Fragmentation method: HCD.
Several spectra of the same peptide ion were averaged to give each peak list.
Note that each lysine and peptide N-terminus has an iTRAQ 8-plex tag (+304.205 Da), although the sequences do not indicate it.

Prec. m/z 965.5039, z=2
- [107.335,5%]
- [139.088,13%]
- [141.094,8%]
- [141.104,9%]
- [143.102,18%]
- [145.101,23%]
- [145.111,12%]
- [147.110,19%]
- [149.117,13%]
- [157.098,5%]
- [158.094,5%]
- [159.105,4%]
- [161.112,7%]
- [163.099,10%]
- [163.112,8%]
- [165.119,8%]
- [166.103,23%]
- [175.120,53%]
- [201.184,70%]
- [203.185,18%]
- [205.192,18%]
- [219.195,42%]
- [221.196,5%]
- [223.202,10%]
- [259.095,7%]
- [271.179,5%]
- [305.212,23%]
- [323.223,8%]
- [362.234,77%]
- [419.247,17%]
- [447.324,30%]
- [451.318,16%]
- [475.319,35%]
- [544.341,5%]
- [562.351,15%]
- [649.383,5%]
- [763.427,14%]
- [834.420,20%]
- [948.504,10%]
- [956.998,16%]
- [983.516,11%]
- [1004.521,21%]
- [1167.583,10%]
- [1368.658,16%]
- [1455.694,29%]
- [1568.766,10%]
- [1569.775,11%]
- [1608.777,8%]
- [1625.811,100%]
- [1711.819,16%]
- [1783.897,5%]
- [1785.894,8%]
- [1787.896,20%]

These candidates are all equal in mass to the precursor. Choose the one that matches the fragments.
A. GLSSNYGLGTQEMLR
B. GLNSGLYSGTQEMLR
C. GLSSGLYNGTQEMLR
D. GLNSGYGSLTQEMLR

Option A. Ion types: b and y; matched: 14 for A, 7 for B, 10 for C and 6 for D.

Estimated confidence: 0.99
Peak labels: 158.094: y1-NH3, 175.120: y1, 271.179: y2-NH3, 305.212: whole tag, 362.234: b1, 419.247: y3, 447.324: a2, 475.319: b2, 544.341: b3-H2O, 562.351: b3, 649.383: b4, 763.427: b5, 834.420: y7, 956.998: precursor-NH3++, 983.516: b7, 1004.521: y9, 1167.583: y10, 1368.658: y12, 1455.694: y13, 1568.766: y14, 1569.775: y14 13C